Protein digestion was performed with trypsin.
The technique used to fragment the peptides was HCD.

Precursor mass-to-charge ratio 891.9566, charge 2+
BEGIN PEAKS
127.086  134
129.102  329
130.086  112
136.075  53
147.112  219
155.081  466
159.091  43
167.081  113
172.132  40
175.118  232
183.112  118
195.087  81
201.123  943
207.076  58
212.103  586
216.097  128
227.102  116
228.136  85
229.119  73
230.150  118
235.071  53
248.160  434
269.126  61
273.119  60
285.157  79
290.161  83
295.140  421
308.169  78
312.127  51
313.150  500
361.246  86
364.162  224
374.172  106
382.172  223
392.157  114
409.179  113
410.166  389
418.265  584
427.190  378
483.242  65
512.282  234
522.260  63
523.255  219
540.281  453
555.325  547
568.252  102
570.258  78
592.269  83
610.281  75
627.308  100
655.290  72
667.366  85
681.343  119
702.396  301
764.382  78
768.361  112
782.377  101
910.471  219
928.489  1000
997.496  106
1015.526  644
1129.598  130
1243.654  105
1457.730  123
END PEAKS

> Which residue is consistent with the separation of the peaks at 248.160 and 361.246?
The distance between the peaks is 113.086, which fits the residue mass of leucine or isoleucine (L/I), 113.084.

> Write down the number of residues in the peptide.
17 residues in total.

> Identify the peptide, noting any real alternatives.
DLPGGTNLSPEFHGLTK 99%

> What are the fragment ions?
internal-PG-CO 127.09
y1-H2O 129.10
y1-NH3 130.09
y1 147.11
internal-PG 155.08
internal-HG 195.09
a2 201.12
internal-PGG 212.10
internal-TN 216.10
internal-PE 227.10
internal-NL 228.14
b2 229.12
y2-H2O 230.15
y2 248.16
internal-GTN 273.12
internal-HGL 308.17
internal-PGGT 313.15
y3 361.25
internal-PEF 374.17
y4 418.27
b6-H2O 523.26
internal-PGGTNL 540.28
y5 555.33
internal-PEFHG 568.25
y6 702.40
y8-H2O 910.47
y8 928.49
y9-H2O 997.50
y9 1015.53
y14 1457.73

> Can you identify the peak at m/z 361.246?
The peak at m/z 361.246 belongs to y3, i.e. the last 3 residues (LTK), charge 1+.

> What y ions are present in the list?
y1, y2, y3, y4, y5, y6, y8, y9 and y14.

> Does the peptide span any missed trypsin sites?
No, none.